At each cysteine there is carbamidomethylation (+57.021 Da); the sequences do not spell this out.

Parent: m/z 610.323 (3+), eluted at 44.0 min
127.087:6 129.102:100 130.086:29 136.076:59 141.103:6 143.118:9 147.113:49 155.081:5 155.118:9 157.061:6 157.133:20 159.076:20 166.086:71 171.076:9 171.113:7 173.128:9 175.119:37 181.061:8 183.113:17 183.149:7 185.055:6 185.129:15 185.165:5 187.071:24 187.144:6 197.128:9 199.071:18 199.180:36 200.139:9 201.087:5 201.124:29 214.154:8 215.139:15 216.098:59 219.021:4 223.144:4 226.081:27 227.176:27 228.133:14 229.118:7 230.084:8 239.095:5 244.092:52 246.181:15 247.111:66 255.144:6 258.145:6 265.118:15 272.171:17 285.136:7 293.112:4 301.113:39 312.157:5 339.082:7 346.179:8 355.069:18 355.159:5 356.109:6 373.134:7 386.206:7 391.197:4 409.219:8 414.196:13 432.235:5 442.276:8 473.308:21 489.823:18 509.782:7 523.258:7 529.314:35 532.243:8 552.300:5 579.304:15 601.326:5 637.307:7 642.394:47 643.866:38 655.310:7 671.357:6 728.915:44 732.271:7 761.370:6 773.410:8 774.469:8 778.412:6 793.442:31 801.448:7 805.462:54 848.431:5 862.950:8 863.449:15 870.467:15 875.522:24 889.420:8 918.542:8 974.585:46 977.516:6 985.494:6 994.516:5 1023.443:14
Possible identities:
#1 NEEGIFRLPGQDNLVK (confidence 99%)
Mods: none
Elemental formula: C80H129N23O26
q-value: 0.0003
From protein: Rho GTPase-activating protein 25 (ARHGAP25, P42331)
Stretches of unproven order: N1-E2, G4-I5, F6-L8, G10-D12, N13-L14
Identified fragments: 129.10 y1-H2O, 130.09 y1-NH3, 147.11 y1, 216.10 a2, 226.08 b2-H2O, 244.09 b2, 246.18 y2, 301.11 int(GQD), 356.11 b3-NH3, 373.13 b3, 473.31 y4, 643.87 y11^2, 728.92 y13^2, 773.41 y7, 793.44 y14^2, 870.47 y8

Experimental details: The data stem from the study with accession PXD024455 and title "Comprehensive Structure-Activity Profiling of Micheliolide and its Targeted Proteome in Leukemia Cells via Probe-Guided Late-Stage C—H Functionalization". The sample derives from Homo sapiens. Conditions of this sample: strain: M9-ENL1; material: cell lysate; extract: neutravidin pull-down with biotinylated micheliolide probe. The proteins had been digested by trypsin. For these measurements the instrument was Q Exactive Plus and fragmentation was done by HCD.